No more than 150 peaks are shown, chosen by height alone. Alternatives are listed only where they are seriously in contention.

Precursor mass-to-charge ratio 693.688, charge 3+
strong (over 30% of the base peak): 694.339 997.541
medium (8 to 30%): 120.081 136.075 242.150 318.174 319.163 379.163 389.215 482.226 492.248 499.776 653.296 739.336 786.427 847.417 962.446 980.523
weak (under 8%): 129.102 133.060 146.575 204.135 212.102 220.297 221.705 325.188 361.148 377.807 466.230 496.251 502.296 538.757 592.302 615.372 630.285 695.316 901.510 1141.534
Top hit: YSQLFDSLQPNNGLIAGNK, high
PTMs: none
Formula: C92H143N25O30
Theoretical neutral mass: 2078.0433 Da
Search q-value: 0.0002
Precursor neutral mass: 2078.042 Da
Ions assigned: 318.17 is y3; 389.22 is y4; 502.30 is y5; 615.37 is y6; 997.54 is y10; 379.16 is b3; 492.25 is b4; 129.10 is y1-H2O; 980.52 is y10-NH3; 361.15 is b3-H2O; 212.10 is internal PN; 242.15 is internal QL; 496.25 is internal PNNGL; 120.08 is F immonium; 136.08 is Y immonium

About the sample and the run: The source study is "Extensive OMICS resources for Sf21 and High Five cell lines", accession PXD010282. Species in the dataset: Spodoptera frugiperda and Trichoplusia ni. The sample: strain: High Five; material: cells; extract: tryptic peptides, high pH reversed-phase prefractionated; method: MaxQuant Andromeda peak list, HCD FTMS. Cleaved with trypsin. The software merged each recognised isotope cluster into one peak at charge 1.